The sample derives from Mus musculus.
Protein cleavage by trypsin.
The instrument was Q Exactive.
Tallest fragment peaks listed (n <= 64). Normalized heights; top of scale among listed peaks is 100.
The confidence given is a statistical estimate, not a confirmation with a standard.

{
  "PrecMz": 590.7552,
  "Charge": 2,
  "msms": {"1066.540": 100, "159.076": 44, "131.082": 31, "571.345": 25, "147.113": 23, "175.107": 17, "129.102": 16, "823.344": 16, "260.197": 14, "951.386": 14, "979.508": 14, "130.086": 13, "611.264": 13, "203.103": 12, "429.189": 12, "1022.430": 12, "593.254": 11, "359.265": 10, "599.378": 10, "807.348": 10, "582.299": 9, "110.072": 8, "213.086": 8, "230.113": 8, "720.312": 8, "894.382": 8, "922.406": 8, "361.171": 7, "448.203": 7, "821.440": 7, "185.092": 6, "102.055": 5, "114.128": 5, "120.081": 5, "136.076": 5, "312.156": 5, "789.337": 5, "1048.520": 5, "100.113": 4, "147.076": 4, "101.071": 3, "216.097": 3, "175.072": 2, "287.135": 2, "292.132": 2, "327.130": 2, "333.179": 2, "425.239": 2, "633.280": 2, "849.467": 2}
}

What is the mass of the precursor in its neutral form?
1179.496 Da, i.e. (m/z − 1.00728) × 2.

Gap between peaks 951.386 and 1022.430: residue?
Gap of 71.044 observed, consistent with residue mass 71.037 for alanine (A).

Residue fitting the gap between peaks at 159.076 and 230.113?
For a gap of 71.037, the match is alanine (A), with residue mass 71.037.

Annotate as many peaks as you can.
imm H	110.072
imm F	120.081
a2	131.082
b2	159.076
int. AGS	216.097
b3	230.113
b4	287.135
y2	292.132
y3	429.189
y5	633.280
y6	720.312
y7-H2O	789.337
y7	807.348
y8	894.382
y9	951.386
y10	1022.430

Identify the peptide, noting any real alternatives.
SAAGSSSGFHSW (99%)